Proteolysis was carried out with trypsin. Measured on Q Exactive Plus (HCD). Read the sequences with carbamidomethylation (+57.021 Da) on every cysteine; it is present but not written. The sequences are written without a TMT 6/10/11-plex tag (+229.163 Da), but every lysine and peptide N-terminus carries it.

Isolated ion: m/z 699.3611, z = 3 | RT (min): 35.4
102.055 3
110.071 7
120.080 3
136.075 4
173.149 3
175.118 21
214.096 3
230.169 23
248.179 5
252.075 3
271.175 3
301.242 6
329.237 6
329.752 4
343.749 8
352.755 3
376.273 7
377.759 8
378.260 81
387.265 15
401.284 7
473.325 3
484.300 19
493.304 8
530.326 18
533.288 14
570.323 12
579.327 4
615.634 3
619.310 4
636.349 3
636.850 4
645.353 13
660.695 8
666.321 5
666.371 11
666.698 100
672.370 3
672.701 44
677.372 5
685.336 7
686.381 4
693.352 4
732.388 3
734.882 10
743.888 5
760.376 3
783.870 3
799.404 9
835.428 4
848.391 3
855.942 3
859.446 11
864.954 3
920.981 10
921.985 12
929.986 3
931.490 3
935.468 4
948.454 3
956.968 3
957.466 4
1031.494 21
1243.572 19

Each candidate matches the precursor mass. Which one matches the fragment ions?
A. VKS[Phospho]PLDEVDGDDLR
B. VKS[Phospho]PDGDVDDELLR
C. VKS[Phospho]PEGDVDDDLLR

(B)
The b and y ion matches total 4 for A, 14 for B and 6 for C.

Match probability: 0.99
Assignments:
E immonium 102.055
y1 175.118
whole tag 230.169
y2-NH3 271.175
a1 301.242
b1 329.237
b2^2 343.749
b3-H3PO4^2 378.260
y3 401.284
b5-H3PO4^2 484.300
y4 530.326
b5^2 533.288
b7-H3PO4^2 570.323
b7^2 619.310
y5 645.353
parent-H3PO4^3 666.698
b9-H3PO4^2 677.372
parent-H2O^3 693.352
b10-H3PO4^2 734.882
y6 760.376
b10^2 783.870
b11-H3PO4^2 799.404
y13-H3PO4^2 835.428
b11^2 848.391
b12-H3PO4^2 855.942
y7 859.446
y9 1031.494
y11 1243.572